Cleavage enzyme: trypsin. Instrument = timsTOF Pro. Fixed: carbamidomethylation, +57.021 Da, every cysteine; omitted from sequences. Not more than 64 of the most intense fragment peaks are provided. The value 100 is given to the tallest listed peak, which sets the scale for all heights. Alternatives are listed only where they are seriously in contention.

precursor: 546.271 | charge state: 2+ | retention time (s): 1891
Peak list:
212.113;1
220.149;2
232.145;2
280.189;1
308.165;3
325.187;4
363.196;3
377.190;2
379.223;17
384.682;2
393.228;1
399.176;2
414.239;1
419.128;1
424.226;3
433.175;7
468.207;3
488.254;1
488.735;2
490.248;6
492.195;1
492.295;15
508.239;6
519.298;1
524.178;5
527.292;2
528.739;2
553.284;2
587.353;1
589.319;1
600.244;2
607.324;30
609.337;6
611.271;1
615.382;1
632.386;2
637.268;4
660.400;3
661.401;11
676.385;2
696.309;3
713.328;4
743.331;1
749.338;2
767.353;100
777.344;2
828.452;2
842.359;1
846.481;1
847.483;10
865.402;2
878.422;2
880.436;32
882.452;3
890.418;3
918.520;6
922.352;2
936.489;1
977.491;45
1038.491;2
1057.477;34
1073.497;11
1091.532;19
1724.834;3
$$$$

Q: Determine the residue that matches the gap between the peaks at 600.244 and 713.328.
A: The spacing comes out at 113.084. That corresponds to leucine or isoleucine (L/I), residue mass 113.084.

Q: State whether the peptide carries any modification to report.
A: No, none.

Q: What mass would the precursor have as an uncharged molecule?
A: It is 1090.527 Da, since (m/z − 1.00728) × 2 gives that value.

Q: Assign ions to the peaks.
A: y2 232.15; y4 492.30; y5 607.32; y6 767.35; y7 880.44; y8 977.49; b3 325.19; b5 600.24; b6 713.33; y5-H2O 589.32; y6-H2O 749.34; b3-NH3 308.17; b6-NH3 696.31; precursor 1091.53

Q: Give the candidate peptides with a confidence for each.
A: NPLCDIFGR
Probability: 0.99

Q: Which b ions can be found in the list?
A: b3, b5 and b6.

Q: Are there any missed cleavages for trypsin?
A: No, none.

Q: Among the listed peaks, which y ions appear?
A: y2, y4, y5, y6, y7 and y8.

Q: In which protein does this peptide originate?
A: Phosphodiesterase (AM588_10003121, A0A0W8D516), residues 655 to 663 (not unique: other genes encoding it, 2).